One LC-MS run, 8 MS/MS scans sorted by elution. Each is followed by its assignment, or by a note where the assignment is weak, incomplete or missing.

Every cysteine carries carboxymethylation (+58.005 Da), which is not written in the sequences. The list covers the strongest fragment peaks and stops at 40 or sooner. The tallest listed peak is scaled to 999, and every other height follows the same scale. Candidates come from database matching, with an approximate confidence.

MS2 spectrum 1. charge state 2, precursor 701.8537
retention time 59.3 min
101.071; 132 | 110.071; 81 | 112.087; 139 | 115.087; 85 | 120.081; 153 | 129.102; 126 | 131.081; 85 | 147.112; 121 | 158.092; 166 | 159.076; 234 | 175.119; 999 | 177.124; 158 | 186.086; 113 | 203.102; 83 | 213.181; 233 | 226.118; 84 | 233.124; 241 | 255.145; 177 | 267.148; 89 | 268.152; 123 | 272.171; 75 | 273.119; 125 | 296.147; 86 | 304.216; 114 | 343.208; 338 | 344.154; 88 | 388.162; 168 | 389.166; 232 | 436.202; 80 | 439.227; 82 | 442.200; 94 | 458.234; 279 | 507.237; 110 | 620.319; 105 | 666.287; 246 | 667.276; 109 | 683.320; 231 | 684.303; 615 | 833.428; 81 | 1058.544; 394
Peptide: ASGQPQNVIASSDK isolated at M+1 (99%)
Bond coverage: 8 of 13
From protein: ADP-ribosylation factor GTPase-activating protein 1 (ARFGAP1, A0A2R8MR94)
Order not shown by the fragments: A1-S2, G3-Q4, P5-Q6, S11-D13
Ions assigned:
147.112	y1+
436.202	y4+
507.237	y5+
620.319	y6+
833.428	y8+
1058.544	y10+
159.076	b2+
344.154	b4+
683.320	b7+
129.102	y1-H2O+
666.287	b7-NH3+
131.081	a2+
273.119	internal-SGQ
439.227	internal-PQNV
101.071	imm. Q

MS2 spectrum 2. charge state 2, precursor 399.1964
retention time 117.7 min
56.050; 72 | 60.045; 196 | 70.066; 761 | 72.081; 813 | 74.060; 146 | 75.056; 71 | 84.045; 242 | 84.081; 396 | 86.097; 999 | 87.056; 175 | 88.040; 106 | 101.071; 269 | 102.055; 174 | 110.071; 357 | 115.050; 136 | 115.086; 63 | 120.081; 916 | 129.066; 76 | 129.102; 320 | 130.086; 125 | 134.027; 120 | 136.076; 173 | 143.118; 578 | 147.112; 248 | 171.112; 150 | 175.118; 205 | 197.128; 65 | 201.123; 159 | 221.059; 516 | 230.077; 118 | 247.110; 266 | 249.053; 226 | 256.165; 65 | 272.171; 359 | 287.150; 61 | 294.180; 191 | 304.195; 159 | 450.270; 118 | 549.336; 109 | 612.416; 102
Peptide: SCVGVFK (60%); else something else (40%)
Ions assigned:
147.112	y1+
294.180	y2+
450.270	y4+
549.336	y5+
249.053	b2+
129.102	y1-H2O+
130.086	y1-NH3+
60.045	a1+
221.059	a2+
256.165	internal-VGV
72.081	imm. V
84.081	imm. K-NH3
120.081	imm. F

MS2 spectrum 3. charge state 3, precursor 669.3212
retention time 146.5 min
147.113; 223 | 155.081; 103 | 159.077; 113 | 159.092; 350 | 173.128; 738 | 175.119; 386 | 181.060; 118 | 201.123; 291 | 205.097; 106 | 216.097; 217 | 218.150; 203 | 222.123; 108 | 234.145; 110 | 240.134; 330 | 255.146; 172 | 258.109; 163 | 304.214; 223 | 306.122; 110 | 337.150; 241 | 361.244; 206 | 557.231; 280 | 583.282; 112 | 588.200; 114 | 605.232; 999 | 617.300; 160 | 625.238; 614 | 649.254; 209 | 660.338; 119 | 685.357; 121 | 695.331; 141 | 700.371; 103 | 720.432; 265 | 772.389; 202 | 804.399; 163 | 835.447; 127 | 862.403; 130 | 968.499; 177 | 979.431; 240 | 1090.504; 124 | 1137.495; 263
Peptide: WSQ[Deamidated]TLPTTSSTDEGNPKR (45%); else WSQTLPTTSSTDEGNPKR isolated at M+1 (5%); else something else (50%)
Ions assigned, taking the likeliest candidate:
175.119	y1+
700.371	y6+
695.331	y13++
617.300	b5+
1090.504	b10+
159.092	imm. W

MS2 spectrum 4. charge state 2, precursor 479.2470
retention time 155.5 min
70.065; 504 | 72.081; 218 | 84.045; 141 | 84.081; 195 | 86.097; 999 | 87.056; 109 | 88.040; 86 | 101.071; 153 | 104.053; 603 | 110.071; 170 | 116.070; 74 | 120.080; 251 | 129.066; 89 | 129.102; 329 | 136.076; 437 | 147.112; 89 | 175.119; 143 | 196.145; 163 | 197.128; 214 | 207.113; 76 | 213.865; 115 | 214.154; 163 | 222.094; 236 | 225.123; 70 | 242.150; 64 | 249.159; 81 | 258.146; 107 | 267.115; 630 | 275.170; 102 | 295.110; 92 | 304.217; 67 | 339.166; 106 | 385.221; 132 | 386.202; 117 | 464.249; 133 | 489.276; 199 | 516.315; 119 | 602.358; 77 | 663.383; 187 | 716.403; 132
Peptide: MYFIQQK (50%); else something else (50%)
Ions assigned:
147.112	y1+
275.170	y2+
516.315	y4+
663.383	y5+
295.110	b2+
129.102	y1-H2O+
258.146	y2-NH3+
385.221	y3-H2O+
386.202	y3-NH3+
267.115	a2+
214.154	internal-IQ-CO
242.150	internal-IQ
84.045	imm. Q-NH3
84.081	imm. K-NH3
86.097	imm. L/I
101.071	imm. Q
104.053	imm. M
120.080	imm. F
136.076	imm. Y

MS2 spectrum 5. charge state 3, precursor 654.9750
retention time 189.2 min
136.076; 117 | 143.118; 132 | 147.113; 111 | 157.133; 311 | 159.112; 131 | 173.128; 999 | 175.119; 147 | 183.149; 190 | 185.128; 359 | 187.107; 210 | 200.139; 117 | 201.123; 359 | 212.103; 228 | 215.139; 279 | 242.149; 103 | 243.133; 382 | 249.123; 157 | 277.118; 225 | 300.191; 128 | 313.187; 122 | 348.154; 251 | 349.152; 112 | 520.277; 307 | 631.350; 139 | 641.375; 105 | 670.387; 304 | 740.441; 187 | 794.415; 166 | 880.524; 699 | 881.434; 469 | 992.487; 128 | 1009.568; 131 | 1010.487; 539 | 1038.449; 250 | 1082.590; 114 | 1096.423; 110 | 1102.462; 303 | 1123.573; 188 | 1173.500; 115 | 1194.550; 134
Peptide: TVFEALQAPACHENM[Oxidation]VK isolated at M+1 (70%); else something else (30%)
Ions assigned:
147.113	y1+
1102.462	y9+
1173.500	y10+
201.123	b2+
173.128	a2+

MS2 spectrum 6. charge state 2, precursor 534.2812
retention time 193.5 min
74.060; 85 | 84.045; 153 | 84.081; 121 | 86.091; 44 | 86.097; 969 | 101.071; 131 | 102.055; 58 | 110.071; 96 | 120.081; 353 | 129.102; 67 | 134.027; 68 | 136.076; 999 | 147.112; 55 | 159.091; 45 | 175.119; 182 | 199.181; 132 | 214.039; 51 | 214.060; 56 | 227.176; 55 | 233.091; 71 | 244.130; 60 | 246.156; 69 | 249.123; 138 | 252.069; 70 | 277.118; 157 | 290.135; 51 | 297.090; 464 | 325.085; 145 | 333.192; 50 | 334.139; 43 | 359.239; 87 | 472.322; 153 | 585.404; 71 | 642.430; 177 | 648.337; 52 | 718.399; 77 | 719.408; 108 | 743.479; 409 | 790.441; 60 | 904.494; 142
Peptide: YCTGLLLAR (99%)
Bond coverage: 8 of 8
Specificity: one end was not made by the enzyme
Order not shown by the fragments: none
Ions assigned:
175.119	y1+
246.156	y2+
359.239	y3+
472.322	y4+
585.404	y5+
642.430	y6+
743.479	y7+
904.494	y8+
325.085	b2+
297.090	a2+
199.181	internal-LL-CO
227.176	internal-LL
74.060	imm. T
86.097	imm. L/I
136.076	imm. Y

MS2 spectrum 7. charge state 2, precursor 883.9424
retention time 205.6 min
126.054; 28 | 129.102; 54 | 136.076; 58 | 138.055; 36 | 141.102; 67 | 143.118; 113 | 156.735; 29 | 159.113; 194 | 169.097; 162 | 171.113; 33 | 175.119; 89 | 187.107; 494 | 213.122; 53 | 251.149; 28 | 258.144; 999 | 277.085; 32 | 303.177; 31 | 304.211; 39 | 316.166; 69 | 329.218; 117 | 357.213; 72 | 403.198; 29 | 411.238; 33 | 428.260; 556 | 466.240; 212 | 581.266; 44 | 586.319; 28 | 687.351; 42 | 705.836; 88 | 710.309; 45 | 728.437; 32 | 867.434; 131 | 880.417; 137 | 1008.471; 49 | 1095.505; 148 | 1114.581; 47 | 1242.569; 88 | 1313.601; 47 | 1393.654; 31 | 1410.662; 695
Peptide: SVAVPAFSQGLEDYGAR (99%)
Bond coverage: 13 of 16
Specificity: one end was not made by the enzyme
Order not shown by the fragments: S1-V2, G10-L11, G15-A16
Ions assigned:
175.119	y1+
303.177	y3+
466.240	y4+
581.266	y5+
710.309	y6+
880.417	y8+
1008.471	y9+
1095.505	y10+
1242.569	y11+
1313.601	y12+
1410.662	y13+
705.836	y13++
187.107	b2+
258.144	b3+
357.213	b4+
169.097	b2-H2O+
159.113	a2+
329.218	a4+
143.118	internal-VA-CO
171.113	internal-VA
316.166	internal-PAF
403.198	internal-PAFS
136.076	imm. Y

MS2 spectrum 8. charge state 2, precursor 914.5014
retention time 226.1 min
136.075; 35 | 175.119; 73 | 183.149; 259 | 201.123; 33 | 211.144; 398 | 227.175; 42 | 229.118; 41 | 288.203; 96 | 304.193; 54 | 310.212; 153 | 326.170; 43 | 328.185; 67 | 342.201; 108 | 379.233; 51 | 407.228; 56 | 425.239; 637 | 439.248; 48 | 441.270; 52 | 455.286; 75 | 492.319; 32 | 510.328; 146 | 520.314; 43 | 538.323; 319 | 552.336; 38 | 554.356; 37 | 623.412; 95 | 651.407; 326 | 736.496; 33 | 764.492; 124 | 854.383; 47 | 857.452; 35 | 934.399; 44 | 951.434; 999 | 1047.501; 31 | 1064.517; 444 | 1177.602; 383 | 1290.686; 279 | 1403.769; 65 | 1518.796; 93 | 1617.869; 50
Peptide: PLVDILILPGYVQACR (99%)
Bond coverage: 9 of 15
Order not shown by the fragments: P1-L2, G10-C15
Ions assigned:
175.119	y1+
854.383	y7+
951.434	y8+
1064.517	y9+
1177.602	y10+
1290.686	y11+
1403.769	y12+
1518.796	y13+
1617.869	y14+
211.144	b2+
310.212	b3+
425.239	b4+
538.323	b5+
651.407	b6+
764.492	b7+
934.399	y8-NH3+
1047.501	y9-NH3+
407.228	b4-H2O+
520.314	b5-H2O+
183.149	a2+
510.328	a5+
623.412	a6+
736.496	a7+
201.123	internal-DI-CO
227.175	internal-IL
229.118	internal-DI
328.185	internal-LVD
342.201	internal-DIL
441.270	internal-LVDI
455.286	internal-DILI
136.075	imm. Y

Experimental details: The study covers Callithrix jacchus and Mus musculus. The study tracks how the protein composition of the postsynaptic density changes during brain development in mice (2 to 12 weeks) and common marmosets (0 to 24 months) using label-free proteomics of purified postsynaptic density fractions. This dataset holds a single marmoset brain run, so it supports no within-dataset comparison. Postsynaptic density purified by differential and sucrose gradient centrifugation; reduction, carboxymethylation, desalting, trypsin digestion; nano-LC C18 250 min gradient on Q Exactive HF-X, positive mode, top-10 data-dependent acquisition, label-free quantification. Recorded for this sample: health: normal; time: adult; extract: postsynaptic density fraction. The protease here was trypsin. MS instrument: Q Exactive HF-X | fragmentation: HCD.